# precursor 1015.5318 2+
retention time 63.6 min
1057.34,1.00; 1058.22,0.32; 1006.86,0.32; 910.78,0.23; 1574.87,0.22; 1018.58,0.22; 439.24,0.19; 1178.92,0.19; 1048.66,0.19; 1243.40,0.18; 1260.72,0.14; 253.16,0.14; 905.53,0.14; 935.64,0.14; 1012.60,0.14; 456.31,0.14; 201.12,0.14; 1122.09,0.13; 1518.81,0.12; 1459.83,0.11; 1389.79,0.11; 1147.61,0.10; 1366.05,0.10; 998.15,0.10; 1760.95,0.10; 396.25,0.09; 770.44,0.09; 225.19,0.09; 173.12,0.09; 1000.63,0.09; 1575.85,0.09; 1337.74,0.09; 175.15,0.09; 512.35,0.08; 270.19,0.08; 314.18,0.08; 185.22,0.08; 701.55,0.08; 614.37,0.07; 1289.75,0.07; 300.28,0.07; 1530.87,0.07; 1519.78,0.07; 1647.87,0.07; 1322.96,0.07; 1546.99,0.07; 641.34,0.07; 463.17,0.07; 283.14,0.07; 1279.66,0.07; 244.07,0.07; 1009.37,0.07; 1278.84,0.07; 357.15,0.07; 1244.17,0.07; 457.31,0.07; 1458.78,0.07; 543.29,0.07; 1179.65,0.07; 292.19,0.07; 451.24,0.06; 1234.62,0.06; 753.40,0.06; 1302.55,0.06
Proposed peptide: LRLEEELELGFSASPPSR
Conf.: very high
Elemental formula: C89H144N24O30; Monoisotopic mass: 2029.0480 Da; Precursor mass error: +0.5 ppm; Explained intensity: 41%; Bond coverage: 13 of 17; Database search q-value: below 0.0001; Order taken from the database: L1-R2, G10-F11, P15-S17
Fragment matches:
  175.15 y1 +R
  456.31 y4 +PPS
  543.29 y5 +S
  614.37 y6 +A
  701.55 y7 +S
  905.53 y9 +GF
  1018.58 y10 +L
  1147.61 y11 +E
  1260.72 y12 +L
  1389.79 y13 +E
  1518.81 y14 +E
  1647.87 y15 +E
  1760.95 y16 +L
  270.19 b2 +LR
  512.35 b4 +LE
  641.34 b5 +E
  770.44 b6 +E
  1012.60 b8 +LE
  1574.87 b14
  439.24 y4-17
  1000.63 y10-18
  253.16 b2-17
  753.40 b6-17
  1459.83 a13
  1006.86 prec-18^2
  1519.78 y14 M+1
  1575.85 b14 M+1

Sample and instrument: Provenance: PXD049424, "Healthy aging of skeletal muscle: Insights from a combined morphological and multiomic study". Derived from Homo sapiens. Recorded for this sample: material: skeletal muscle biopsy; clinical group: healthy (no neuromuscular disorder); extract: whole tissue protein lysate, tryptic digest. Digestion protease: trypsin. Instrument and fragmentation method: Orbitrap Fusion Lumos, HCD. Expect fragment mass errors of up to 0.5 m/z.